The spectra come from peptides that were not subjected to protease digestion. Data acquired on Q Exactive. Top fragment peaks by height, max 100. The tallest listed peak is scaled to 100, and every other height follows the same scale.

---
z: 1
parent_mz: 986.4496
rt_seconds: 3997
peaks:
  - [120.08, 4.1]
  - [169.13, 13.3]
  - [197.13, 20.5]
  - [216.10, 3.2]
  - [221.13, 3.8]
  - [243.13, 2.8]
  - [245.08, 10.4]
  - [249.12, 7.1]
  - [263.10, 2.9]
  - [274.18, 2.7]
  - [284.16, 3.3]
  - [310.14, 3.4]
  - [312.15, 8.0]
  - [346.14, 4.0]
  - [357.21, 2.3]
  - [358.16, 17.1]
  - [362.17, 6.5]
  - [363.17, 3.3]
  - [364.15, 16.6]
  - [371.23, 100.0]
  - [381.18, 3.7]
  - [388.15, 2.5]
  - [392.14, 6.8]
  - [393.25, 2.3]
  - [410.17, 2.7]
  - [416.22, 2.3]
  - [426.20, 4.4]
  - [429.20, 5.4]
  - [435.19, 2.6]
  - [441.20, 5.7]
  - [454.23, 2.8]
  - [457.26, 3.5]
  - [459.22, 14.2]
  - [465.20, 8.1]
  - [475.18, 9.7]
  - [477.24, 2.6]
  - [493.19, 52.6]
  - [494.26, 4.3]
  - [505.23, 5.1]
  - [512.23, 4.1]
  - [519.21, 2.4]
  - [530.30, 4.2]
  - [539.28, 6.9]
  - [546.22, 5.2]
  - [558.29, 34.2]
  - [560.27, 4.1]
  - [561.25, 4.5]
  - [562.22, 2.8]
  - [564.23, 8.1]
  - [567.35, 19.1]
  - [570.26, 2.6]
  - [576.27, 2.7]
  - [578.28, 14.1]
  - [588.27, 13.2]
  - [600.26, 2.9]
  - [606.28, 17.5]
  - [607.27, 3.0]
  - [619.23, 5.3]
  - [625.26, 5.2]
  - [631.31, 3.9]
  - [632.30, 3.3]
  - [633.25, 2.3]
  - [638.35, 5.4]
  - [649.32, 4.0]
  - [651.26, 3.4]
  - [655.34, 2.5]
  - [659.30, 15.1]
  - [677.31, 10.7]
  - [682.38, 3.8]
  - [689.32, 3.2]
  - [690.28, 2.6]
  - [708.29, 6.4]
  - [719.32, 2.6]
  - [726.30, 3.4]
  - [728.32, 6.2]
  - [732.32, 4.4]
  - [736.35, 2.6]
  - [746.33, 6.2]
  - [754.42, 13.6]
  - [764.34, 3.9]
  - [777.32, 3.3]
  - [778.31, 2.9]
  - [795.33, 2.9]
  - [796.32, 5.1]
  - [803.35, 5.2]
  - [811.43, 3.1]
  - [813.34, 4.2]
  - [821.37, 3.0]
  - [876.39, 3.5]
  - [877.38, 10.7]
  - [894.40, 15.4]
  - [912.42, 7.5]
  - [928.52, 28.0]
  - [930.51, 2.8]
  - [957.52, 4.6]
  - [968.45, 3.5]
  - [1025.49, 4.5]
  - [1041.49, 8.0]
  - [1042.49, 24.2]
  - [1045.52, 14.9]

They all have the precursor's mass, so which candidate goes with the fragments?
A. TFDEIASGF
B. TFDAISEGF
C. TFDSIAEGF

Candidate A: TFDEIASGF.

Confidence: 99%
Assigned peaks:
310.14: y3 +SGF
381.18: y4 +A
494.26: y5 +I
249.12: b2 +TF
364.15: b3 +D
493.19: b4 +E
606.28: b5 +I
677.31: b6 +A
764.34: b7 +S
821.37: b8 +G
363.17: y4-18
475.18: b4-18
588.27: b5-18
659.30: b6-18
746.33: b7-18
803.35: b8-18
221.13: a2
465.20: a4
578.28: a5
649.32: a6
736.35: a7
968.45: p-18
216.10: internal ASG
358.16: internal DEI
392.14: internal FDE
429.20: internal DEIA
505.23: internal FDEI
120.08: Imm-F